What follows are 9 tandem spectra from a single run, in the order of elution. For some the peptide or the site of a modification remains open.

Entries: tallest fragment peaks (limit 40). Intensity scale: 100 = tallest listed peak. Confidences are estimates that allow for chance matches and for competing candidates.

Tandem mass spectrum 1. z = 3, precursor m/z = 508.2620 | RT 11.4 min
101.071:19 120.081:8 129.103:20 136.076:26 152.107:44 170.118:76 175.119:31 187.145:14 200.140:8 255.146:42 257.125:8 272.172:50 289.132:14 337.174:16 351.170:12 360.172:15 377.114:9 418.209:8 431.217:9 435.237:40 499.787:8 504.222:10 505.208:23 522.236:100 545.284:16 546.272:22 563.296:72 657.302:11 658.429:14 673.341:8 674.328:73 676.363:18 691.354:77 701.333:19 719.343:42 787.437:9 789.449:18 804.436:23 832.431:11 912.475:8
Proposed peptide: KC(+57.02)SEK(+86.04)LQQYPR
Estimated probability: 90%
Calculated mass: 1521.7610 Da | Precursor error: +2.1 ppm | Explained intensity: 63% | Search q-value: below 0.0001 | From protein: Isoform 3 of Dynamin-1 (Dnm1, P39053-3) | Species: Mus musculus
Peak identities:
101.071 19 Imm-Q
120.081 8 ?
129.103 20 ?
136.076 26 Imm-Y
152.107 44 ?
170.118 76 ?
175.119 31 y1
187.145 14 ?
200.140 8 ?
255.146 42 y2-NH3
257.125 8 int QQ
272.172 50 y2
289.132 14 b2
337.174 16 ?
351.170 12 b5-H2O^2
360.172 15 b5^2
377.114 9 int C(+57.02)SE
418.209 8 y3-NH3
431.217 9 int SEK(+86.04)
435.237 40 y3
499.787 8 ?
504.222 10 ?
505.208 23 b4
522.236 100 ?
545.284 16 y4-H2O
546.272 22 y4-NH3
563.296 72 y4
657.302 11 ?
658.429 14 ?
673.341 8 ?
674.328 73 y5-NH3
676.363 18 ?
691.354 77 y5
701.333 19 b5-H2O
719.343 42 b5
787.437 9 ?
789.449 18 ?
804.436 23 y6
832.431 11 b6
912.475 8 ?

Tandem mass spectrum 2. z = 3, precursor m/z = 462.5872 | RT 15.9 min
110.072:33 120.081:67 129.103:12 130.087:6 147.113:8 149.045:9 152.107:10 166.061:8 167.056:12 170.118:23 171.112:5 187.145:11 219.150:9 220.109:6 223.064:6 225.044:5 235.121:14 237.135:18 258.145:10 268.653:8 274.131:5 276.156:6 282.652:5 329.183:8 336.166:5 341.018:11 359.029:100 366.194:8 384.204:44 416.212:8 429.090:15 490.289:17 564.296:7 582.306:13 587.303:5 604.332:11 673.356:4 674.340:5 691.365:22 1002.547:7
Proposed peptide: FVHPTLSNK(+86.04)EK
Estimated probability: 90%
Calculated mass: 1384.7351 Da | Precursor error: +3.4 ppm | Explained intensity: 60% | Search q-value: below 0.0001 | From protein: Receptor expression-enhancing protein 2 (Reep2, Q8VCD6) | Species: Mus musculus
Peak identities:
110.072 33 Imm-H
120.081 67 Imm-F
129.103 12 y1-H2O
130.087 6 y1-NH3
147.113 8 y1
149.045 9 ?
152.107 10 ?
166.061 8 ?
167.056 12 ?
170.118 23 ?
171.112 5 ?
187.145 11 ?
219.150 9 a2
220.109 6 ?
223.064 6 ?
225.044 5 ?
235.121 14 int HP
237.135 18 y3-NH3^2
258.145 10 y2-H2O
268.653 8 ?
274.131 5 ?
276.156 6 y2
282.652 5 b5-H2O^2
329.183 8 int NK(+86.04)
336.166 5 int HPT
341.018 11 ?
359.029 100 ?
366.194 8 b3-H2O
384.204 44 b3
416.212 8 int SNK(+86.04)
429.090 15 ?
490.289 17 y3
564.296 7 b5-H2O
582.306 13 b5
587.303 5 y4-NH3
604.332 11 y4
673.356 4 y5-H2O
674.340 5 y5-NH3
691.365 22 y5
1002.547 7 y8

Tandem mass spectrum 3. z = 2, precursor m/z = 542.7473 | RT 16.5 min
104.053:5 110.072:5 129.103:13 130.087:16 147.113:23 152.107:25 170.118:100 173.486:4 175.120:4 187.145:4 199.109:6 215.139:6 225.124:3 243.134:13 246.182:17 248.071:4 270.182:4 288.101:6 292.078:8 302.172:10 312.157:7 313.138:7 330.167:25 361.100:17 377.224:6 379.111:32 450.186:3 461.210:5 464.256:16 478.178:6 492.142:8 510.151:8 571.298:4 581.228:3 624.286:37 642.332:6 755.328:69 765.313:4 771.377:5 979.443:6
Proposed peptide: DK(+86.04)MC(+57.02)SMVK
Estimated probability: 90%
Calculated mass: 1083.4763 Da | Precursor error: +3.5 ppm | Explained intensity: 60% | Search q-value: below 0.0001
Peak identities:
104.053 5 Imm-M
110.072 5 ?
129.103 13 y1-H2O
130.087 16 y1-NH3
147.113 23 y1
152.107 25 ?
170.118 100 ?
173.486 4 ?
175.120 4 ?
187.145 4 ?
199.109 6 ?
215.139 6 ?
225.124 3 ?
243.134 13 ?
246.182 17 y2
248.071 4 int C(+57.02)S
270.182 4 ?
288.101 6 ?
292.078 8 int MC(+57.02)
302.172 10 a2
312.157 7 b2-H2O
313.138 7 b2-NH3
330.167 25 b2
361.100 17 int MC(+57.02)S-H2O
377.224 6 y3
379.111 32 int MC(+57.02)S
450.186 3 ?
461.210 5 b3
464.256 16 y4
478.178 6 int C(+57.02)SMV
492.142 8 ?
510.151 8 int MC(+57.02)SM
571.298 4 ?
581.228 3 ?
624.286 37 y5
642.332 6 ?
755.328 69 y6
765.313 4 ?
771.377 5 ?
979.443 6 ?

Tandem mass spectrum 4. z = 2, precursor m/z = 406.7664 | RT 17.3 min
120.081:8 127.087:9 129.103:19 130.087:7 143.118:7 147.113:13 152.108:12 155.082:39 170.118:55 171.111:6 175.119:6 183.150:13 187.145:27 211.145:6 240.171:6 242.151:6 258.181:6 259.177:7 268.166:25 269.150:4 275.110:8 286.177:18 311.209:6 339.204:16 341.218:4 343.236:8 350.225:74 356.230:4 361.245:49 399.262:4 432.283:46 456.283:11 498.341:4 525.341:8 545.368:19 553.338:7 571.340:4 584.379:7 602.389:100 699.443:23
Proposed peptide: LPGIAK(+86.04)K
Estimated probability: 90%
Calculated mass: 811.5167 Da | Precursor error: +1.9 ppm | Explained intensity: 75% | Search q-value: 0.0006 | From protein: Reticulon-3 (Rtn3, Q9ES97) | Species: Mus musculus
Peak identities:
120.081 8 ?
127.087 9 int PG-CO
129.103 19 y1-H2O
130.087 7 y1-NH3
143.118 7 ?
147.113 13 y1
152.108 12 ?
155.082 39 int PG
170.118 55 ?
171.111 6 ?
175.119 6 ?
183.150 13 a2
187.145 27 ?
211.145 6 b2
240.171 6 a3
242.151 6 int GIA
258.181 6 int AK(+86.04)-CO
259.177 7 ?
268.166 25 b3
269.150 4 ?
275.110 8 ?
286.177 18 int AK(+86.04)
311.209 6 ?
339.204 16 int PGIA
341.218 4 ?
343.236 8 y2-H2O
350.225 74 y6^2
356.230 4 ?
361.245 49 y2
399.262 4 int IAK(+86.04)
432.283 46 y3
456.283 11 int GIAK(+86.04)
498.341 4 ?
525.341 8 ?
545.368 19 y4
553.338 7 int PGIAK(+86.04)
571.340 4 ?
584.379 7 ?
602.389 100 y5
699.443 23 y6

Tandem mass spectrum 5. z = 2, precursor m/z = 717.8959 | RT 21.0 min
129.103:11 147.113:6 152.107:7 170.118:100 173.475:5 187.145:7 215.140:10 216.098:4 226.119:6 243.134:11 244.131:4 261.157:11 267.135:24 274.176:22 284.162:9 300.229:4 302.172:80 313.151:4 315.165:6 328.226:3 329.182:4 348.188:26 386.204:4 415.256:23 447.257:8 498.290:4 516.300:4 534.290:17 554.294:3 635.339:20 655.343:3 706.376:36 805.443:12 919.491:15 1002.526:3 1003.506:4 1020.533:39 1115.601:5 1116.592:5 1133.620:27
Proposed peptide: SK(+86.04)LTNVATSVSNK
Estimated probability: 90%
Calculated mass: 1433.7726 Da | Precursor error: +3.3 ppm | Explained intensity: 73% | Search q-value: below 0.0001 | From protein: Vesicular inhibitory amino acid transporter (Slc32a1, O35633) | Species: Mus musculus
Peak identities:
129.103 11 y1-H2O
147.113 6 y1
152.107 7 ?
170.118 100 ?
173.475 5 ?
187.145 7 int LT-CO
215.140 10 int LT
216.098 4 int TN
226.119 6 ?
243.134 11 ?
244.131 4 y2-NH3
261.157 11 y2
267.135 24 ?
274.176 22 a2
284.162 9 b2-H2O
300.229 4 int K(+86.04)L-CO
302.172 80 b2
313.151 4 ?
315.165 6 int TNV
328.226 3 int K(+86.04)L
329.182 4 int LTN
348.188 26 y3
386.204 4 int TNVA
415.256 23 b3
447.257 8 y4
498.290 4 b4-H2O
516.300 4 b4
534.290 17 y5
554.294 3 ?
635.339 20 y6
655.343 3 ?
706.376 36 y7
805.443 12 y8
919.491 15 y9
1002.526 3 y10-H2O
1003.506 4 y10-NH3
1020.533 39 y10
1115.601 5 y11-H2O
1116.592 5 y11-NH3
1133.620 27 y11

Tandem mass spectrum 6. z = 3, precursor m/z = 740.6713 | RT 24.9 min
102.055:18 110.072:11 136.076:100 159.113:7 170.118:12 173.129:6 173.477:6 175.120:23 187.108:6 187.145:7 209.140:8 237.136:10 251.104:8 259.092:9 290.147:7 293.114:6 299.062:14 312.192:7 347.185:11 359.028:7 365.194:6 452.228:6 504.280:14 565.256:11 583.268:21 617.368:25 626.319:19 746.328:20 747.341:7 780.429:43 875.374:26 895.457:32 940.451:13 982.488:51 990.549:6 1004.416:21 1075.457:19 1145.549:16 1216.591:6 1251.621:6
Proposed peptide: HVQSMYEEAYSDYLK(+86.04)DR
Estimated probability: 90%
Calculated mass: 2218.9841 Da | Precursor error: +3.6 ppm | Explained intensity: 81% | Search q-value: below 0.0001 | From protein: Tetraspanin-2 (Tspan2, Q922J6) | Species: Mus musculus
Peak identities:
102.055 18 Imm-E
110.072 11 Imm-H
136.076 100 Imm-Y
159.113 7 ?
170.118 12 ?
173.129 6 ?
173.477 6 ?
175.120 23 y1
187.108 6 ?
187.145 7 ?
209.140 8 a2
237.136 10 b2
251.104 8 int YS
259.092 9 int EE
290.147 7 y2
293.114 6 int YE
299.062 14 ?
312.192 7 ?
347.185 11 b3-H2O
359.028 7 ?
365.194 6 b3
452.228 6 b4
504.280 14 y3
565.256 11 b5-H2O
583.268 21 b5
617.368 25 y4
626.319 19 ?
746.328 20 b6
747.341 7 ?
780.429 43 y5
875.374 26 b7
895.457 32 y6
940.451 13 ?
982.488 51 y7
990.549 6 ?
1004.416 21 b8
1075.457 19 b9
1145.549 16 y8
1216.591 6 y9
1251.621 6 ?

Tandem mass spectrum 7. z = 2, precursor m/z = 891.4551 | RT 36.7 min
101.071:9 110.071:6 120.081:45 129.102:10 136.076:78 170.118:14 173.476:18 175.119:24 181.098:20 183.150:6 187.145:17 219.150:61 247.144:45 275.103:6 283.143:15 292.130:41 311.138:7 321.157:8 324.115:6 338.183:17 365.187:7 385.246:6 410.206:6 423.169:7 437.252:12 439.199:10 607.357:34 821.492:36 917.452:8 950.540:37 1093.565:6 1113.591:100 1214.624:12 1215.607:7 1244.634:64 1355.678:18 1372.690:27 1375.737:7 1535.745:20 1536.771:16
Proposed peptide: VFYQMYEK(+86.04)GLVYR
Estimated probability: 90%
Calculated mass: 1780.8858 Da | Precursor error: +5.5 ppm | Explained intensity: 81% | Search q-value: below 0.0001 | From protein: Isoleucine--tRNA ligase, mitochondrial (Iars2, Q8BIJ6) | Species: Mus musculus
Peak identities:
101.071 9 Imm-Q
110.071 6 ?
120.081 45 Imm-F
129.102 10 ?
136.076 78 Imm-Y
170.118 14 ?
173.476 18 ?
175.119 24 y1
181.098 20 ?
183.150 6 ?
187.145 17 ?
219.150 61 a2
247.144 45 b2
275.103 6 ?
283.143 15 int FY-CO
292.130 41 int YQ
311.138 7 int FY
321.157 8 y2-NH3
324.115 6 ?
338.183 17 y2
365.187 7 ?
385.246 6 int K(+86.04)GL
410.206 6 b3
423.169 7 int YQM
437.252 12 y3
439.199 10 int FYQ
607.357 34 y5
821.492 36 y6
917.452 8 ?
950.540 37 y7
1093.565 6 ?
1113.591 100 y8
1214.624 12 ?
1215.607 7 ?
1244.634 64 y9
1355.678 18 y10-NH3
1372.690 27 y10
1375.737 7 ?
1535.745 20 y11
1536.771 16 ?

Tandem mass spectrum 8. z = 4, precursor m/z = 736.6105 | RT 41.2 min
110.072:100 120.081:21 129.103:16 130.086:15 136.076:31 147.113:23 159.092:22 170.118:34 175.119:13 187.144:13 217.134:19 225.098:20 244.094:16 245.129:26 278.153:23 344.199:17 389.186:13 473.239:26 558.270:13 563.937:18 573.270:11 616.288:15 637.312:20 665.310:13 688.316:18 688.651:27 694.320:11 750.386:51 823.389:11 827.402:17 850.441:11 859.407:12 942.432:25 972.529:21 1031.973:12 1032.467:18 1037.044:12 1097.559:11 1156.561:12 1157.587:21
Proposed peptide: HSQGINWYHWK(+86.04)GHEFSIPFVEMK
Estimated probability: 35%
Peak identities:
110.072 100 Imm-H
120.081 21 Imm-F
129.103 16 y1-H2O
130.086 15 y1-NH3
136.076 31 Imm-Y
147.113 23 y1
159.092 22 Imm-W
170.118 34 ?
175.119 13 ?
187.144 13 ?
217.134 19 int PF-CO
225.098 20 b2
244.094 16 ?
245.129 26 int PF
278.153 23 y2
344.199 17 int PFV
389.186 13 y3-H2O
473.239 26 int PFVE
558.270 13 ?
563.937 18 ?
573.270 11 b13^3
616.288 15 b14^3
637.312 20 b6
665.310 13 b15^3
688.316 18 ?
688.651 27 ?
694.320 11 b16^3
750.386 51 y6
823.389 11 b7
827.402 17 ?
850.441 11 ?
859.407 12 b13^2
942.432 25 ?
972.529 21 ?
1031.973 12 b16-H2O^2
1032.467 18 b16-NH3^2
1037.044 12 ?
1097.559 11 y9
1156.561 12 ?
1157.587 21 ?

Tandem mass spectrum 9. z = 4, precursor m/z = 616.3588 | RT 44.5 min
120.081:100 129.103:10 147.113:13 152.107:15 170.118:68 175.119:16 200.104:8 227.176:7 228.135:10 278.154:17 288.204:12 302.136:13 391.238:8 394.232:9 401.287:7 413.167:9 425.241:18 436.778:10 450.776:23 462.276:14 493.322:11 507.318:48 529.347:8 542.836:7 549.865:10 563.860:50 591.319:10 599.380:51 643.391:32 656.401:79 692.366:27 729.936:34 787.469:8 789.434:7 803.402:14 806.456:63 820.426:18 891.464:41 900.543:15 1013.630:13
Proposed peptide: KGLHHK(+86.04)ILLANFLAQTEALMK
Estimated probability: 55%
Other contenders: K(+86.04)GLHHKILLANFLAQTEALMK (30%)
Peak identities (best match):
120.081 100 Imm-F
129.103 10 y1-H2O
147.113 13 y1
152.107 15 ?
170.118 68 ?
175.119 16 ?
200.104 8 int AQ
227.176 7 int IL
228.135 10 ?
278.154 17 y2
288.204 12 ?
302.136 13 int TEA
391.238 8 y3
394.232 9 b6^2
401.287 7 ?
413.167 9 ?
425.241 18 ?
436.778 10 ?
450.776 23 b7^2
462.276 14 y4
493.322 11 ?
507.318 48 b8^2
529.347 8 ?
542.836 7 ?
549.865 10 ?
563.860 50 b9^2
591.319 10 y5
599.380 51 b10^2
643.391 32 ?
656.401 79 b11^2
692.366 27 y6
729.936 34 b12^2
787.469 8 ?
789.434 7 ?
803.402 14 y7-NH3
806.456 63 ?
820.426 18 y7
891.464 41 y8
900.543 15 b7
1013.630 13 b8

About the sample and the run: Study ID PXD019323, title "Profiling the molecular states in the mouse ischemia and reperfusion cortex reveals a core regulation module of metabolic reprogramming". Origin (species): Mus musculus. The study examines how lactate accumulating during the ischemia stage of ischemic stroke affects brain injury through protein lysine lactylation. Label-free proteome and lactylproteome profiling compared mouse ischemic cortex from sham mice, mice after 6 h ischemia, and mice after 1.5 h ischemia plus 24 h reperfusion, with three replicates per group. Cleavage enzyme: trypsin. Spectra were recorded on Q Exactive Plus using HCD fragmentation.